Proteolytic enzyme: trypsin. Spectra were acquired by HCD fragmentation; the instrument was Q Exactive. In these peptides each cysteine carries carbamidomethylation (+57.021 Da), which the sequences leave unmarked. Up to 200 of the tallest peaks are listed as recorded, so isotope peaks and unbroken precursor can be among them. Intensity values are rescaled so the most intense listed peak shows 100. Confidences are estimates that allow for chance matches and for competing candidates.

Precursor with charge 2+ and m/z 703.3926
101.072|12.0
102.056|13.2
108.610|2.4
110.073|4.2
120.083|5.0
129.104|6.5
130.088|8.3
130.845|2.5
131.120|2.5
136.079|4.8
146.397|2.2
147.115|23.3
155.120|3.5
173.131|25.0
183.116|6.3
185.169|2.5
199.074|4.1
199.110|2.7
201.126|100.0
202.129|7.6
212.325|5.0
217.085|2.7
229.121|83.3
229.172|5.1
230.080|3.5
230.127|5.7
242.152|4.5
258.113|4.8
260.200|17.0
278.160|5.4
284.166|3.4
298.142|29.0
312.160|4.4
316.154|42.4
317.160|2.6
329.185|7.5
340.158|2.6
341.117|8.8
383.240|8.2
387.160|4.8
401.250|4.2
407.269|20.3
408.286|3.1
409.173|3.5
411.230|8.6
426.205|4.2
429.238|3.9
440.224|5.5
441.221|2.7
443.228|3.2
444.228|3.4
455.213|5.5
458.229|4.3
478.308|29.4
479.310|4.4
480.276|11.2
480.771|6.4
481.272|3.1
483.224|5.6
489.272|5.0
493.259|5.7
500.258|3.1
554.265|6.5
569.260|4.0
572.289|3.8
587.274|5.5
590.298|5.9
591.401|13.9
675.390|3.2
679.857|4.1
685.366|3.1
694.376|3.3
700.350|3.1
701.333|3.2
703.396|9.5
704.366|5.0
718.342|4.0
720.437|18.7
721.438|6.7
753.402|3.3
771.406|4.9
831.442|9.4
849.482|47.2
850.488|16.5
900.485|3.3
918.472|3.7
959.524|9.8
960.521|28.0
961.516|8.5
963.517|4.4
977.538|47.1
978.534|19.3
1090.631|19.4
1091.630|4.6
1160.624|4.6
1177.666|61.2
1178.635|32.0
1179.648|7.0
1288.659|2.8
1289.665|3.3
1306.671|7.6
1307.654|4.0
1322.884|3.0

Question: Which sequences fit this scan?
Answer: VESLQEEIAFLK
Confidence: 0.99

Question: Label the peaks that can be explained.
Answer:
mz,ion
101.07,immonium Q
102.06,immonium E
120.08,immonium F
129.10,y1-H2O
130.09,y1-NH3
147.12,y1
199.07,internal ES-H2O
201.13,a2
202.13,a2 isotope
217.09,internal ES
229.12,b2
230.13,b2 isotope
242.15,internal LQ
258.11,internal QE
260.20,y2
298.14,b3-H2O
316.15,b3
317.16,b3 isotope
329.19,internal SLQ
407.27,y3
411.23,b4-H2O
429.24,b4
458.23,internal ESLQ
478.31,y4
479.31,y4 isotope
480.28,y8-H2O 2+
489.27,y8 2+
591.40,y5
694.38,prec-H2O 2+
720.44,y6
721.44,y6 isotope
849.48,y7
850.49,y7 isotope
959.52,y8-H2O
960.52,y8-NH3
961.52,y8-NH3 isotope
977.54,y8
978.53,y8 isotope
1090.63,y9
1091.63,y9 isotope
1160.62,y10-NH3
1177.67,y10
1289.67,y11-NH3

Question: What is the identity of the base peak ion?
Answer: The signal at m/z 201.126 is annotated a2: the first 2 residues (VE), charge 1+, minus CO.

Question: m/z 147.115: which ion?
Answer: m/z 147.115 represents y1, namely the last residue (K), charge 1+.